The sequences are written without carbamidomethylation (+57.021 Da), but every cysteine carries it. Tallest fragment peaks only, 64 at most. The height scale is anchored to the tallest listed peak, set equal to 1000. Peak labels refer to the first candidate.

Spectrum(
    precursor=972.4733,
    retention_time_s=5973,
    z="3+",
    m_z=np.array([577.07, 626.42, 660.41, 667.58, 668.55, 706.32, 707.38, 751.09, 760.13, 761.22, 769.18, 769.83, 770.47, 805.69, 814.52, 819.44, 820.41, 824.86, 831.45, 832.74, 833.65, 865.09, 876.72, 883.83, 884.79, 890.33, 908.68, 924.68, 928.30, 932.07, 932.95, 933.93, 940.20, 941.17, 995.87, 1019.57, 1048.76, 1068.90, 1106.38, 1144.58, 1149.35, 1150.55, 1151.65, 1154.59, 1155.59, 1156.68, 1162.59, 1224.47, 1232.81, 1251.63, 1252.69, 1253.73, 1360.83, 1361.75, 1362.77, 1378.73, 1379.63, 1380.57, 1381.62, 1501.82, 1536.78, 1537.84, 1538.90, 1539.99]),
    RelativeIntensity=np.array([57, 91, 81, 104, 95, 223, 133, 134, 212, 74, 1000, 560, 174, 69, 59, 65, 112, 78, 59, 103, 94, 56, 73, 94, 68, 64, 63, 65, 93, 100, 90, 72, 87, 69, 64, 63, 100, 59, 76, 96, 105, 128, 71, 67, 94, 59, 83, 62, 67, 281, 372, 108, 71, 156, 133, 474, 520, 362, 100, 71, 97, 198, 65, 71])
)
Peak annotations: {"706.32": "y6", "819.44": "y7", "1154.59": "y10", "1251.63": "y11", "626.42": "y11 2+", "1536.78": "y14", "769.18": "y14 2+", "883.83": "y16 2+", "1048.76": "y19 2+", "660.41": "b6", "820.41": "b7", "1379.63": "b12", "890.33": "b8-NH3", "707.38": "y6 isotope", "1380.57": "b12 isotope"}
Top candidate: VVM[+15.9949]SNLCSEITQ[+0.9840]PSTPSTFLPDLSFK
Match probability: 55%
Other candidates: VVM[+15.9949]SN[+0.9840]LCSEITQPSTPSTFLPDLSFK (20%)
The doubt is over which residue is modified.

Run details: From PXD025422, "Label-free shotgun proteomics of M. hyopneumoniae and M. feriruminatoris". The study's record names Mesomycoplasma hyopneumoniae 232 and Mycoplasma feriruminatoris. Sample details: strain: 232; material: cells; medium: Hayflick medium without glucose with 0.5% sodium pyruvate; time: 48 h growth. Digested with trypsin. Which instrument and fragmentation? LTQ Orbitrap Velos and CID. Fragment tolerance: 0.5 m/z.